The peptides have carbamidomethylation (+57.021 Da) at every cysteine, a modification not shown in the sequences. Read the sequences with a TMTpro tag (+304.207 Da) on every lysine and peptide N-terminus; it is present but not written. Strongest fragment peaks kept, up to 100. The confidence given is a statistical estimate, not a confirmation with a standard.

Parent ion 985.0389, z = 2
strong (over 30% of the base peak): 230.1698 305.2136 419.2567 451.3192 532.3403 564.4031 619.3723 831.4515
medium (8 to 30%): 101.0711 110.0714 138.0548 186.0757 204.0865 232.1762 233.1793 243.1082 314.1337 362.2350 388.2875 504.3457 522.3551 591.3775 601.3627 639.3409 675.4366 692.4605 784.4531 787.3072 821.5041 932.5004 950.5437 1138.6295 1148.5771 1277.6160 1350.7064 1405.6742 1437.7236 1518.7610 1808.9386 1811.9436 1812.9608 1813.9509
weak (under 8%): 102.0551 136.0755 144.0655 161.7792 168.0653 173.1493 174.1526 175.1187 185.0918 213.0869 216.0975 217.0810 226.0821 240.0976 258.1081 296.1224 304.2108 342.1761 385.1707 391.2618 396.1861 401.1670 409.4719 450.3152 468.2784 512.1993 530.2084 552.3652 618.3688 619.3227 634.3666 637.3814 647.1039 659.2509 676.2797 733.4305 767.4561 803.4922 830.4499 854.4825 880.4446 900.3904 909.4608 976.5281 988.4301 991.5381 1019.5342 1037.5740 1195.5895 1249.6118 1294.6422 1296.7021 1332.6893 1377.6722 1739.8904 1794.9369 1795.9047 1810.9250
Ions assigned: {"imm Q": 101.07, "imm E": 102.06, "internal SP": 185.09, "internal PD": 213.09, "internal DT": 217.08, "internal EQ-18": 240.10, "internal EQ": 258.11, "internal PDT-18": 296.12, "tag ion": 305.21, "internal PDT": 314.13, "b1": 362.24, "a2": 391.26, "internal SPDT": 401.17, "b2": 419.26, "y1": 451.32, "a3": 504.35, "internal PDTSE": 530.21, "b3": 532.34, "y2": 564.40, "a4": 591.38, "b4-18": 601.36, "b4": 619.37, "internal PDTSEE": 659.25, "y3-17": 675.44, "y3": 692.46, "y4-18": 803.49, "y4": 821.50, "b6": 831.45, "b7": 932.50, "y5": 950.54, "parent-17(2+)": 976.53, "a8": 991.54, "b8": 1019.53, "y6": 1037.57, "y7": 1138.63, "b9": 1148.58, "b10": 1277.62, "y9-18": 1332.69, "y9": 1350.71, "a11": 1377.67, "b11": 1405.67, "b12": 1518.76}
ID: GGLSPDTSEEQIK
Certainty: 0.99
Other candidates: none
Bond coverage: 11 of 12
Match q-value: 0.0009
Taxon: Homo sapiens
Measured neutral mass: 1968.063 Da
Cleavage: one end was not made by the enzyme

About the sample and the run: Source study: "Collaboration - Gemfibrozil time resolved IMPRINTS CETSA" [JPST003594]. The material is from Homo sapiens. Time-resolved IMPRINTS-CETSA (thermal shift proteomics) study of PC3 prostate cancer cells treated with 1 mM gemfibrozil, to find proteins whose thermal stability changes over time after treatment. DMSO control and four treatment times (30 min, 2 h, 6 h, 12 h) in three biological replicates were TMT16-multiplexed per heating temperature and fractionated before LC-MS. Experimental condition: strain: PC3; fraction: 5. Proteolysis: trypsin. Instrument and fragmentation method: Q Exactive, HCD.